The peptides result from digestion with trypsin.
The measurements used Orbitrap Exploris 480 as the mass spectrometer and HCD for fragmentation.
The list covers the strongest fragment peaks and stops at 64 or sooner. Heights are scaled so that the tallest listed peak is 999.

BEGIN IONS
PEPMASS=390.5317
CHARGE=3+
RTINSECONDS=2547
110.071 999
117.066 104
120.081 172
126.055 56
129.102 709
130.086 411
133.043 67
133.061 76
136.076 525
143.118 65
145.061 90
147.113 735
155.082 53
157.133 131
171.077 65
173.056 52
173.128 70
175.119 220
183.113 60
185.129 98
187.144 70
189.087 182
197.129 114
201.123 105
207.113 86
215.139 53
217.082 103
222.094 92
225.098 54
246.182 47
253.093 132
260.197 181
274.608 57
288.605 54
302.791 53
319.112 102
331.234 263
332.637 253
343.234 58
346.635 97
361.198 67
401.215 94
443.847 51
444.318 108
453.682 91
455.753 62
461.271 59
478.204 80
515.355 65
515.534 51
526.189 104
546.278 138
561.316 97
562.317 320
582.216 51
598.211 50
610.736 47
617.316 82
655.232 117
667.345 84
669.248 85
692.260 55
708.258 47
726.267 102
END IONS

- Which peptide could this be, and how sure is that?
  {"GSDHEEALALK": "99%"}

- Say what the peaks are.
  110.071 is immonium H, 117.066 is a2, 129.102 is y1-H2O, 130.086 is y1-NH3, 145.061 is b2, 147.113 is y1, 260.197 is y2, 319.112 is b6-H2O 2+, 331.234 is y3, 444.318 is y4, 455.753 is y8 2+, 515.355 is y5, 526.189 is b5, 655.232 is b6, 708.258 is b7-H2O, 726.267 is b7

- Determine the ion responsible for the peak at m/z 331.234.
  m/z 331.234 is identified as y3, representing the last 3 residues (ALK), charge 1+.

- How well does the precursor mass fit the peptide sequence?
  Calculated m/z: 390.5314; error: +0.7 ppm.

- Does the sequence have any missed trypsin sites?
  Zero missed sites.